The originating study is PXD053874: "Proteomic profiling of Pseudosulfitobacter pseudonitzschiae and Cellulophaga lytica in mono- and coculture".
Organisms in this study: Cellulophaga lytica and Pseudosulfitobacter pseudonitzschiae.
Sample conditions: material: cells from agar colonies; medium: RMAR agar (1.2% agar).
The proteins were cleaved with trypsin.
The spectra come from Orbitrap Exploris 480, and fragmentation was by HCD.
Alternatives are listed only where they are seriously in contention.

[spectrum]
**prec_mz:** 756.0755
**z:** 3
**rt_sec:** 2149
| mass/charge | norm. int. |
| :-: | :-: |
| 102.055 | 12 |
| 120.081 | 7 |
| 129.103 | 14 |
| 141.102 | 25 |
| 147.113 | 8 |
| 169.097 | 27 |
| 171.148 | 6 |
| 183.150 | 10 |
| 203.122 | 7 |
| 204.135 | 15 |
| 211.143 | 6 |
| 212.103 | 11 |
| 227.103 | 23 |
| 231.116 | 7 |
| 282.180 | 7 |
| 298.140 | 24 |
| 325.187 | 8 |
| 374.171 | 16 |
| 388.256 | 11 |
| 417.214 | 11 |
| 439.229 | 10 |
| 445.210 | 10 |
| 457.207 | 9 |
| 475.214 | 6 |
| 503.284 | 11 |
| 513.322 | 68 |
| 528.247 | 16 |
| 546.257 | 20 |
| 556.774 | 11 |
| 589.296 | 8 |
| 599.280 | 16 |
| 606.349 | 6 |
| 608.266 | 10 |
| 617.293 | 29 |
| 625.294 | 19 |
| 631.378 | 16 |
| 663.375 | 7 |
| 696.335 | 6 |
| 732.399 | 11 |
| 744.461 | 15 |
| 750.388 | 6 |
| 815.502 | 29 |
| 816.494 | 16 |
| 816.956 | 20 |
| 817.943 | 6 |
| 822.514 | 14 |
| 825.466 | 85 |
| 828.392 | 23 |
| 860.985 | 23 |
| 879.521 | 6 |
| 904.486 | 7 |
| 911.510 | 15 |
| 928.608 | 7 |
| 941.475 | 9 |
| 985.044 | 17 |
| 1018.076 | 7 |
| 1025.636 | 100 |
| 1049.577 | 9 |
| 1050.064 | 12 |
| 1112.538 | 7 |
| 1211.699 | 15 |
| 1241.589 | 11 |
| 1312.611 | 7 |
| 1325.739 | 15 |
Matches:
1) APEFTAPNLNGEPLALKDALGK | probable, 95%
Theoretical neutral mass: 2265.2005 Da; Mass error: +1.8 ppm; Share of listed intensity explained: 85%; Backbone bonds with an ion: 18 of 21; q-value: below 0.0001; From protein: Alkyl hydroperoxide reductase/ Thiol specific antioxidant/ Mal allergen (Celly_2819, F0RBI6); Precursor neutral mass: 2265.205 Da; Order taken from the database: P7-N8, P13-L14, A19-L20
Ions assigned:
102.055	immonium E
120.081	immonium F
129.103	y(1)-H2O+
141.102	a(2)+
147.113	y(1)+
169.097	b(2)+
183.150	internal PL-CO
204.135	y(2)+
211.143	internal PL
212.103	internal PN
227.103	internal PE
282.180	internal PLA
298.140	b(3)+
325.187	internal PNL
374.171	internal PEF
388.256	y(4)+
417.214	a(4)+
439.229	internal PNLN
445.210	b(4)+
503.284	y(5)+
513.322	y(10)++
528.247	b(5)-H2O+
546.257	b(5)+
589.296	a(6)+
599.280	b(6)-H2O+
606.349	y(12)++
617.293	b(6)+
625.294	internal PNLNGE
631.378	y(6)+
663.375	y(13)++
696.335	b(7)-H2O+
732.399	y(21)+++
744.461	y(7)+
815.502	y(8)+
816.956	y(16)-NH3++
825.466	y(16)++
828.392	b(8)+
860.985	y(17)++
911.510	y(18)++
941.475	b(9)+
985.044	y(19)++
1025.636	y(10)+
1112.538	b(11)+
1211.699	y(12)+
1241.589	b(12)+
1325.739	y(13)+